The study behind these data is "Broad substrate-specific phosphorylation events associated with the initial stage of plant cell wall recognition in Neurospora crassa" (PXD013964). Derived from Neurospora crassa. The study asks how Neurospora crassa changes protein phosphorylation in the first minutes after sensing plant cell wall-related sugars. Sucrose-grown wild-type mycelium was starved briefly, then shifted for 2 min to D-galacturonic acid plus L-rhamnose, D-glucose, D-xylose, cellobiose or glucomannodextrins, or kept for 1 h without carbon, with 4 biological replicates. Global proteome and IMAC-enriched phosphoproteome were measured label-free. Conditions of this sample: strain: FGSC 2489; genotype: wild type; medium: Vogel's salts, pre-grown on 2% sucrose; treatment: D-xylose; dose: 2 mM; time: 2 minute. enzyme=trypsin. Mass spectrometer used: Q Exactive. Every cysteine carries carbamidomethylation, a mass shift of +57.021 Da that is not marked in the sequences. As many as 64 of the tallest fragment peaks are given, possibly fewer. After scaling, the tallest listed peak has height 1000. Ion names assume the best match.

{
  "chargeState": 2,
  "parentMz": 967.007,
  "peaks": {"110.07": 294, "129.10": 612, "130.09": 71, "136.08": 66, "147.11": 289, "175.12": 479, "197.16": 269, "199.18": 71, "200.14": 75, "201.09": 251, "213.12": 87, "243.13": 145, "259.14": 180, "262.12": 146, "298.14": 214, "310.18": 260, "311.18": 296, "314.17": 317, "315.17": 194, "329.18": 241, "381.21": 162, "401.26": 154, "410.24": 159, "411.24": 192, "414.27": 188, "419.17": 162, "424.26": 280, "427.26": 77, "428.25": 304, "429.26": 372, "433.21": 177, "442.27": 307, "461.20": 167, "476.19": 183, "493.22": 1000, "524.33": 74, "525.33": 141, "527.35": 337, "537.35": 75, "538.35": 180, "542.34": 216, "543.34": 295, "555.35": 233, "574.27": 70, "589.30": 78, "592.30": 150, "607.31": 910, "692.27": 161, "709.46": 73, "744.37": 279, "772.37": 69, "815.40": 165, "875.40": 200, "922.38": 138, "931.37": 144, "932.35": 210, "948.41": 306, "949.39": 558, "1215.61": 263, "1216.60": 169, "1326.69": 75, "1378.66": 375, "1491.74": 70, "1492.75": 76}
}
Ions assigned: 607.31 y5, 129.10 y1-H2O, 1378.66 y12, 527.35 a5, 314.17 AEL internal, 442.27 b4, 311.18 b3-H2O, 110.07 H immonium, 147.11 y1, 424.26 b4-H2O, 744.37 y6, 1215.61 y11, 310.18 y2, 201.09 AE internal, 329.18 b3, 555.35 b5, 298.14 PEA internal, 414.27 a4, 461.20 PEAY internal, 815.40 y7, 381.21 y3, 243.13 EL internal, 589.30 y5-H2O, 427.26 AELI internal, 1492.75 y13 M+1, 537.35 b5-H2O, 1326.69 b12, 200.14 b2, 130.09 y1-NH3, 1491.74 y13, 136.08 Y immonium
Candidates, best first:
1. KAELIYSALEAHPEAYK (confident, 99%)
Formula: C89H137N21O27
Calculated mass: 1931.9993 Da
Intensity explained: 50%
Order not fixed by the main ion series: K1-A2, S7-E10, P13-E14